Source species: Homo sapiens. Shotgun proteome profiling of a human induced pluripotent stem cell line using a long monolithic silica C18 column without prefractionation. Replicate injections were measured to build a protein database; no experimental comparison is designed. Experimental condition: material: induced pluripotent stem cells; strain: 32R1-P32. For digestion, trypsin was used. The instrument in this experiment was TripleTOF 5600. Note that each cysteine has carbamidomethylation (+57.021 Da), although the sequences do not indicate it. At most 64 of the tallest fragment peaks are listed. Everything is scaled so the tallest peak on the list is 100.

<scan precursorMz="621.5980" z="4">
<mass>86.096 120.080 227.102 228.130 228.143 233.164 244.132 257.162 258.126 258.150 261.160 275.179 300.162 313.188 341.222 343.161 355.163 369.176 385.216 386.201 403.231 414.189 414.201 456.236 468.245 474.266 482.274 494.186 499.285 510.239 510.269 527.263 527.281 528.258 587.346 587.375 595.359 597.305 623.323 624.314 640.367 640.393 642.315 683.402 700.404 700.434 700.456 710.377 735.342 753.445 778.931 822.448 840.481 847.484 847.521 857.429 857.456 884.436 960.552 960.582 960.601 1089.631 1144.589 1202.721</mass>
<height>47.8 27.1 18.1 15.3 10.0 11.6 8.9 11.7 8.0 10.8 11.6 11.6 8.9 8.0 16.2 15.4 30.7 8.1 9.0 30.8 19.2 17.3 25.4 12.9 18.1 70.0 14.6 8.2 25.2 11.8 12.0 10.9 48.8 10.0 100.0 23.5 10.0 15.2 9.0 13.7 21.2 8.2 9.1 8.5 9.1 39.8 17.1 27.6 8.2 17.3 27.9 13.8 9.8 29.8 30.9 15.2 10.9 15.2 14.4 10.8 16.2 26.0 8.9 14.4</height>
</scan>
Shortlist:
  ADLNIILSSPEQLELFLLAQQK [99%]
Chemical formula: C113H187N27O35
Calculated monoisotopic mass: 2482.3683 Da
Bond coverage: 13 of 21
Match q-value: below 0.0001
Species: Homo sapiens
Annotation: y5+ = 587.346, y4+ = 474.266, b5+ = 527.281, imm L/I = 86.096, y6+ = 700.434, y3-NH3+ = 386.201, int(PEQ) = 355.163, y13++ = 778.931, imm F = 120.080, y9+ = 1089.631, b4+ = 414.201, a5+ = 499.285, b6+ = 640.367, y3+ = 403.231, int(PE) = 227.102, int(PEQL) = 468.245, b7+ = 753.445, int(DLN) = 343.161, y10+ = 1202.721, y14++ = 822.448, y2-H2O+ = 257.162, int(LF) = 261.160, int(LF-CO) = 233.164, y15-NH3++ = 857.456, y8+ = 960.582, y2-NH3+ = 258.150, b8+ = 840.481, y3-H2O+ = 385.216, y6-NH3+ = 683.402, int(LAQ) = 313.188